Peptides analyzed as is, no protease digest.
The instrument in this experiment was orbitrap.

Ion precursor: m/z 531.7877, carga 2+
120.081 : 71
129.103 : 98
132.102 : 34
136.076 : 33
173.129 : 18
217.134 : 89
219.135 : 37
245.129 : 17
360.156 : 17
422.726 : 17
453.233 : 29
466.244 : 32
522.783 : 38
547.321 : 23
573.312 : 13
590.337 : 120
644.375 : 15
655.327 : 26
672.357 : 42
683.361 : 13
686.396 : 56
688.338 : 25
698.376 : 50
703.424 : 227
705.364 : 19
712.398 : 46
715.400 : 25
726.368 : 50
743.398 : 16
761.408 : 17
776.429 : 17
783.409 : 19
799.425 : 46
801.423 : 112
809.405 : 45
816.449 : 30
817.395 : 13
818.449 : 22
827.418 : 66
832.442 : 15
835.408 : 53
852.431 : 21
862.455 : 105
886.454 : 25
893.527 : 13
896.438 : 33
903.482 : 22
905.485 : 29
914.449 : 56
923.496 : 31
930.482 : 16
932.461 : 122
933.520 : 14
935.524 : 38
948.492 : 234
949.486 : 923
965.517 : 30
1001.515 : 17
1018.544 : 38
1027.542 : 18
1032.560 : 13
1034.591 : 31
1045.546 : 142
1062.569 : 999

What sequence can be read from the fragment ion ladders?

Neutral precursor mass: 1061.561 Da, from m/z 531.7877 at charge 2+.

The y ions, taken from the C-terminus, build up from water plus a proton (19.018):
y1 132.102: +113.084 = L/I
y2 219.135: +87.033 = S
y 547.321: +328.186 = residues left unassigned
y 703.424: +156.103 = R
y 818.449: +115.025 = D
y 965.517: +147.068 = F
Gap from the last y ion to MH+: 97.05 = P

With a proton (1.007) as the starting point, the b ladder from the N-terminus reads:
b2 245.129: +244.122 = a gap that fits F + P, or L/I + M (order open)
b3 360.156: +115.027 = D
b5 672.357: +312.201 = a mass that would fit R + R
b6 743.398: +71.041 = A
Whole peptide (MH+, less water) minus the last b ion: 301.16 = residues left unassigned

The complement of y 547.321 lies 156.10 from b 672.357: R
The complement of y 219.135 lies 101.04 from b 743.398: T

So the match is PFDRRATSL, and its mass works out to 1061.562 Da. These steps cannot tell L from I.

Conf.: near certain
Assignments:
120.081,Imm-F
132.102,y1
217.134,a2
219.135,y2
245.129,b2
360.156,b3
422.726,b7^2+
466.244,b8^2+
522.783,precursor-H2O^2+
547.321,y5
655.327,b5-NH3
672.357,b5
686.396,y6-NH3
703.424,y6
715.400,a6
726.368,b6-NH3
743.398,b6
801.423,y7-NH3
818.449,y7
827.418,b7-NH3
914.449,b8-NH3
948.492,y8-NH3
965.517,y8
1062.569,precursor